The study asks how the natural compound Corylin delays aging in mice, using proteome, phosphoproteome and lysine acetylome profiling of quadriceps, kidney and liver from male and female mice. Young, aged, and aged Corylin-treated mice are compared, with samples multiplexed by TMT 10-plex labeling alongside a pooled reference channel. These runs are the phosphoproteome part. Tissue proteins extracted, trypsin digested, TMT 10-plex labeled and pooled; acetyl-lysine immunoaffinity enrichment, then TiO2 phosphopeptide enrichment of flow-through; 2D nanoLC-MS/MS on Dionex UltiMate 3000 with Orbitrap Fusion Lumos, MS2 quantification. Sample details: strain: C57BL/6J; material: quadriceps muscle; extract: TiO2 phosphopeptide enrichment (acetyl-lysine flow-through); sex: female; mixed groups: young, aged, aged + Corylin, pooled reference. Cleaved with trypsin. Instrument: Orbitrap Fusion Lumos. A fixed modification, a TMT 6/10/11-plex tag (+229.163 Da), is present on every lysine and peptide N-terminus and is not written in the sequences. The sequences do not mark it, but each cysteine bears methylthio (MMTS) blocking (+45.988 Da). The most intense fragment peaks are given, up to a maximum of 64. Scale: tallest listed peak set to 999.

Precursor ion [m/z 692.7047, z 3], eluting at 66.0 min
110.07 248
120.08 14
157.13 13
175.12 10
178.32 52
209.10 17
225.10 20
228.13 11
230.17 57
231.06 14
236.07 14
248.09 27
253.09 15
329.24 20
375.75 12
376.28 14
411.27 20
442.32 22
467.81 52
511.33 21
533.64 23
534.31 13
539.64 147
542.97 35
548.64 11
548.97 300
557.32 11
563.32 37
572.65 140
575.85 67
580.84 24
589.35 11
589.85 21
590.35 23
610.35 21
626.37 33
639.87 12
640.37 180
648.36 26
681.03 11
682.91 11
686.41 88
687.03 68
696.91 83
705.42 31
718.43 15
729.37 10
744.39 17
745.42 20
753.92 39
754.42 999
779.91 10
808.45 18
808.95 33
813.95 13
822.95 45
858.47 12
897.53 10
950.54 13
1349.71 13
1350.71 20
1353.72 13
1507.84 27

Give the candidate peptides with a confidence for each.
YKAISEELDHALND 0.99

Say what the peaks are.
immonium H at 110.07 | internal-HA at 209.10 | internal-DH-CO at 225.10 | internal-LN at 228.13 | tag ion at 230.17 | y2-NH3 at 231.06 | y2 at 248.09 | internal-DH at 253.09 | b2^2 at 375.75 | b3^2 at 411.27 | b4^2 at 467.81 | b5^2 at 511.33 | b6^2 at 575.85 | b7^2 at 640.37 | precursor-NH3^3 at 687.03 | b8^2 at 696.91 | b9-H2O^2 at 745.42 | b9^2 at 754.42 | b10-H2O^2 at 813.95 | b10^2 at 822.95 | b11^2 at 858.47 | b9 at 1507.84

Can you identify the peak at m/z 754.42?
m/z 754.42 is due to b9^2, that is, the first 9 residues (YKAISEELD), charge 2+.